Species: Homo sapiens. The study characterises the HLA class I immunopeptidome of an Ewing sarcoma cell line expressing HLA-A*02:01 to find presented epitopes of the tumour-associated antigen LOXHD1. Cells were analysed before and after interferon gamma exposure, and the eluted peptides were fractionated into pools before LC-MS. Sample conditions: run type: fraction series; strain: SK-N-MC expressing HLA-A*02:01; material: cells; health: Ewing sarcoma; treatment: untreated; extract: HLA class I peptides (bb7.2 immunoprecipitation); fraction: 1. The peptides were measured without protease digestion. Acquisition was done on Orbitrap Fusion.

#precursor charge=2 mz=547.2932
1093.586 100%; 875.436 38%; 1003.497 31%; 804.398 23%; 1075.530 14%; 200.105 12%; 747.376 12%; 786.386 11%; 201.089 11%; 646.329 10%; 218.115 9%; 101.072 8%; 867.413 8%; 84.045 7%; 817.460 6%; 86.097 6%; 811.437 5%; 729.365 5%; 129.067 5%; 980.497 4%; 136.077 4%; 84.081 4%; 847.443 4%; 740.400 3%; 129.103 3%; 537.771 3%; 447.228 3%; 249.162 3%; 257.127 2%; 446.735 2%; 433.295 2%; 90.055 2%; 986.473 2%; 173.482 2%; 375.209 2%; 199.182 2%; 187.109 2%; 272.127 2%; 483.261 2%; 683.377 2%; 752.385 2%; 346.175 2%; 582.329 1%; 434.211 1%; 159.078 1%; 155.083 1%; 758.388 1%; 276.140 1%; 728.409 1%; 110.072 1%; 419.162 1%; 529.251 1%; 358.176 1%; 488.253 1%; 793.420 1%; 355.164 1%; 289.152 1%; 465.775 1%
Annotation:
m/z 1093.59: precursor+
m/z 867.41: y8+
m/z 86.10: L/I immonium
m/z 980.50: y9+
m/z 90.06: y1+
m/z 199.18: a2+
m/z 187.11: y2+
m/z 752.39: y7+
m/z 434.21: y8++
m/z 110.07: H immonium
Ranking:
#1 LLDNTRHGPA (fairly confident, 90%)
Elemental formula: C46H76N16O15
Precursor mass error: +3.9 ppm
Share of listed intensity explained: 32%
Cleavages seen: 5 of 9
Source protein: Sodium/hydrogen exchanger 6 (SLC9A6, Q92581)
Order not fixed by the main ion series: N4-G8
Probable co-eluting peptide: KM[Oxidation]VGDVTGAQA (2+), giving y2+ 218.12, b2+ 276.14, y3+ 289.15, y4+ 346.18, b3+ 375.21, b6+ 646.33, b7+ 747.38, b8+ 804.40, b9+ 875.44, b10+ 1003.50